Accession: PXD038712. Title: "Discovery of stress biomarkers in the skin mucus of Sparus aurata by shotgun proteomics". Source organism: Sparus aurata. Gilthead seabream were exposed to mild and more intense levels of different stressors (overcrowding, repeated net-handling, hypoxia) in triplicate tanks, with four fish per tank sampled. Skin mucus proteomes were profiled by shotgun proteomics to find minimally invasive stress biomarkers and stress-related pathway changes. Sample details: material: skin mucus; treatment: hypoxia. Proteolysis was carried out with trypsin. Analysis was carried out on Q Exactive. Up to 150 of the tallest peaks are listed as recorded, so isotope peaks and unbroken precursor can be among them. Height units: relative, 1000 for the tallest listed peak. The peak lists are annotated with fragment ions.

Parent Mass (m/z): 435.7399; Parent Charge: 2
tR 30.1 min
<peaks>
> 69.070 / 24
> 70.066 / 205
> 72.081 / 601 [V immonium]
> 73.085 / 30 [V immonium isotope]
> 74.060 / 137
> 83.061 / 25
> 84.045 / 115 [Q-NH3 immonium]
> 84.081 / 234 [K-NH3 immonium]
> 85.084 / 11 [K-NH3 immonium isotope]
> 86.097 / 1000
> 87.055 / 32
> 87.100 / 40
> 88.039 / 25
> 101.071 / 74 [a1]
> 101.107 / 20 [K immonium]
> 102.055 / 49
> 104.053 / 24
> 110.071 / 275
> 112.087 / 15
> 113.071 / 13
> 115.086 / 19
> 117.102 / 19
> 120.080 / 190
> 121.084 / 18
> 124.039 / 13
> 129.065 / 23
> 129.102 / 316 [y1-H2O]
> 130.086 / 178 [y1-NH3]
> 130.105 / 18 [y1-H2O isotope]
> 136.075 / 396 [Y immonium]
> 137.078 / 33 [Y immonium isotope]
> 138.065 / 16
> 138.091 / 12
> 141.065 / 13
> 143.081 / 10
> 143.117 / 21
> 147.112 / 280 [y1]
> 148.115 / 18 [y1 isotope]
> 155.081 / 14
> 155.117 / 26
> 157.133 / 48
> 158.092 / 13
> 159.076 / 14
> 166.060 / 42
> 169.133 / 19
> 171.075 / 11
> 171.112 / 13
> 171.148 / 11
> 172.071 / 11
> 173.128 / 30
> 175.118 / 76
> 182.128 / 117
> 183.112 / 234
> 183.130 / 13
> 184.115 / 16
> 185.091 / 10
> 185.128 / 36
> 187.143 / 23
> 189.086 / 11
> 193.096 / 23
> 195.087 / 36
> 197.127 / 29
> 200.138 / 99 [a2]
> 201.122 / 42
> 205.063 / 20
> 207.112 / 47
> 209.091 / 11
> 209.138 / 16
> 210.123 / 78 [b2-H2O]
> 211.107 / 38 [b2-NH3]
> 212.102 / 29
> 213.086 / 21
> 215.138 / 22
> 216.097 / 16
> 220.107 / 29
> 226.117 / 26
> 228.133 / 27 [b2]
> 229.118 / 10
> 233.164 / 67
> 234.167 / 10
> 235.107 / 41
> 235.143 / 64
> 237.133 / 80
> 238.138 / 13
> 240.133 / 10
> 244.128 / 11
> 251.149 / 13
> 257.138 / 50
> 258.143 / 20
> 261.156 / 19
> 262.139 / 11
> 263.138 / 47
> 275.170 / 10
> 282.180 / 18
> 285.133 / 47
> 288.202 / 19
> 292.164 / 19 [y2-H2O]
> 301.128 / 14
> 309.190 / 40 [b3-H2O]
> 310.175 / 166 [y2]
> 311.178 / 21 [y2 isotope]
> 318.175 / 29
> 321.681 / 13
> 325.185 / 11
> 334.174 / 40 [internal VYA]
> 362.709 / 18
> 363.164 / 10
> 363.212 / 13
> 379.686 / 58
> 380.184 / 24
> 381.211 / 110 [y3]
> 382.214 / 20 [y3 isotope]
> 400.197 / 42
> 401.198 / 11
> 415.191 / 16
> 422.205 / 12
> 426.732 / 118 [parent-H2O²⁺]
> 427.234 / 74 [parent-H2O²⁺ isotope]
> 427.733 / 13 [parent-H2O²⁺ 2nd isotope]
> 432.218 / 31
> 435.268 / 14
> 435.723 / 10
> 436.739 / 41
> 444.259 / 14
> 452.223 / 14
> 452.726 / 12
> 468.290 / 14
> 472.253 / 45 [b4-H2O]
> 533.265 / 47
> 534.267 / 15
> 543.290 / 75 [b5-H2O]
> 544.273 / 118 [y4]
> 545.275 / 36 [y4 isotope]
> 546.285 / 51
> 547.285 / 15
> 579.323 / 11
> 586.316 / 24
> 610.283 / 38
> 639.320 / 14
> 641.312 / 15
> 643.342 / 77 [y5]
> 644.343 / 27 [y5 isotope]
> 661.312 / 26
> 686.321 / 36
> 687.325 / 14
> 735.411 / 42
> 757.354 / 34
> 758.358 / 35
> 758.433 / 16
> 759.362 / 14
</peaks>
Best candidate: QVVYAYK
Posterior probability: 99%
Modified residues: none | Molecular formula: C42H63N9O11 | Monoisotopic mass: 869.4647 Da | Precursor error: +0.6 ppm | Explained intensity: 43% | Cleavages seen: 5 of 6 | Observed mass: 869.465 Da | Residues the ladder does not order: Q1-V2